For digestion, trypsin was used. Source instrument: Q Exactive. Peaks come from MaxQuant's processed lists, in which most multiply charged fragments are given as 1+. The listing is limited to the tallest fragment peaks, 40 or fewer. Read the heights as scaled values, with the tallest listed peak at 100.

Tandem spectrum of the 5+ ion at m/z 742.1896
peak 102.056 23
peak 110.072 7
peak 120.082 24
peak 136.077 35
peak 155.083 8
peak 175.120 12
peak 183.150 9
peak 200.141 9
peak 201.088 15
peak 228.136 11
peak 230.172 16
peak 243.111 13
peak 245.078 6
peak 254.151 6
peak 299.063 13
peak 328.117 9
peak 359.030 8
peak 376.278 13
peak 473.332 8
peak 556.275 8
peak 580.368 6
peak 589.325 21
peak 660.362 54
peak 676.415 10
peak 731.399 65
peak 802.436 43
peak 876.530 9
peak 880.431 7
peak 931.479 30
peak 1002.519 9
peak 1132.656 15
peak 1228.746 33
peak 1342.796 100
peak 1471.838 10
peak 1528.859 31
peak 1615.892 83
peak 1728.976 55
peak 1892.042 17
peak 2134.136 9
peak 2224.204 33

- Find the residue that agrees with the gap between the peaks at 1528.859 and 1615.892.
  Measured gap 87.033 versus residue mass 87.032: a match to serine (S).

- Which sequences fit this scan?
  [TMT6plex]-MVEAAAEADETLLNQYLSGEPLTEEQIK[TMT6plex]R (confident, 99%)

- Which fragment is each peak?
  102.06: E immonium, 136.08: Y immonium, 175.12: y1, 200.14: LN-28 internal, 201.09: EA internal, 228.14: LN internal, 230.17: tag ion, 243.11: NQ internal, 245.08: DE internal, 589.33: b3, 660.36: b4, 731.40: b5, 802.44: b6, 931.48: b7, 1002.52: b8, 1132.66: y7, 1342.80: y9, 1471.84: y10, 1528.86: y11, 1615.89: y12, 1728.98: y13, 1892.04: y14, 2134.14: y16

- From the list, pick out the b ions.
  b3, b4, b5, b6, b7 and b8.

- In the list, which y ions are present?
  y1, y7, y9, y10, y11, y12, y13, y14 and y16.